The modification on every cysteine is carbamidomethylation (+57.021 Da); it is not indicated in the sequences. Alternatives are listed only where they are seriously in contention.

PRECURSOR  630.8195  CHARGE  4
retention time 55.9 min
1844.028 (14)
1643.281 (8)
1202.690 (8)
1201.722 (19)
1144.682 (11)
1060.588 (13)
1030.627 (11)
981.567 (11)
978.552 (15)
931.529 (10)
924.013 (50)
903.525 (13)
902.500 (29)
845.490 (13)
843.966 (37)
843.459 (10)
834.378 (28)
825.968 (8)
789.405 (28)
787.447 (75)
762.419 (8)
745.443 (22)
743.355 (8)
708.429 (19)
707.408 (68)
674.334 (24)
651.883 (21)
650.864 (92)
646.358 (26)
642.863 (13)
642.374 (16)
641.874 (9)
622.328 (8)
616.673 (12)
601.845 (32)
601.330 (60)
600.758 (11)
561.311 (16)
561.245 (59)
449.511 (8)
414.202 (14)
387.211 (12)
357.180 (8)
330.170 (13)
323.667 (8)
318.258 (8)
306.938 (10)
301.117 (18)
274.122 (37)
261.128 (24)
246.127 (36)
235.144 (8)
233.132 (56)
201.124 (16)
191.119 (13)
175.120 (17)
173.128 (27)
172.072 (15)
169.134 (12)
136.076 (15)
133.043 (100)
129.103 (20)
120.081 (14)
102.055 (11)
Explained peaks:
175.120 y1
789.405 y6
902.500 y7
601.330 y10(2+)
650.864 y11(2+)
707.408 y12(2+)
843.966 y14(2+)
261.128 b2
233.132 a2
301.117 int(GNE)
357.180 int(NEI)
414.202 int(LGNE)
102.055 immonium E
133.043 immonium C(cam)
Candidates, best first:
1) M[Oxidation]LGNEICLCIVGNKIDLEKER (prob. 0.90)
Calculated monoisotopic mass: 2519.2546 Da | Precursor error: -2.3 ppm | Explained intensity: 39% | Bond coverage: 8 of 20 | From protein: Ras-related protein Rab-21 (RAB21, Q9UL25) | Location: 120-140 | Measured neutral mass: 2519.249 Da

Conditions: Taxon: Homo sapiens. Digest: trypsin. How were the ions fragmented? By HCD.